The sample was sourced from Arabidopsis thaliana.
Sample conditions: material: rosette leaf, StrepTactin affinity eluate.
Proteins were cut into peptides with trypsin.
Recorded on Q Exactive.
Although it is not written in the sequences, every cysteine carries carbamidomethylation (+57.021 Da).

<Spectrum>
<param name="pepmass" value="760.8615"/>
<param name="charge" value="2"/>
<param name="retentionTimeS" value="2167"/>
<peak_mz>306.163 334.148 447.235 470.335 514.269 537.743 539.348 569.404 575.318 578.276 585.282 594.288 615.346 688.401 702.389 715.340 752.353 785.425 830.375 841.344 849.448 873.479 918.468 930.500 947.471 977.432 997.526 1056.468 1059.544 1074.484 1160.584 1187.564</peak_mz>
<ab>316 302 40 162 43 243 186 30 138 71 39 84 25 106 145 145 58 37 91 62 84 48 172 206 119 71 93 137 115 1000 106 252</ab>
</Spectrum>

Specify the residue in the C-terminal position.
That is lysine (K).

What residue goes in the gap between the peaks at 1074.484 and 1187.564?
They sit 113.080 apart, and that matches leucine or isoleucine (L/I) (residue mass 113.084).

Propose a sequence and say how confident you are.
WFLPFDHSQESK
Probability: 99%

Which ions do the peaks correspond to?
a2 = 306.163, b3 = 447.235, y9(2+) = 537.743, y5 = 578.276, y10-18(2+) = 585.282, y10(2+) = 594.288, y6 = 715.340, precursor-17(2+) = 752.353, y7 = 830.375, y8 = 977.432, y9-18 = 1056.468, y9 = 1074.484, y10 = 1187.564

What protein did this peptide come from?
Myrosinase 1 (TGG1, P37702), residues 279 to 290 (not unique: other genes encoding it, 2).

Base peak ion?
What appears at m/z 1074.484 is y9, namely the last 9 residues (PFDHSQESK), charge 1+.

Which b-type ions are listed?
b3.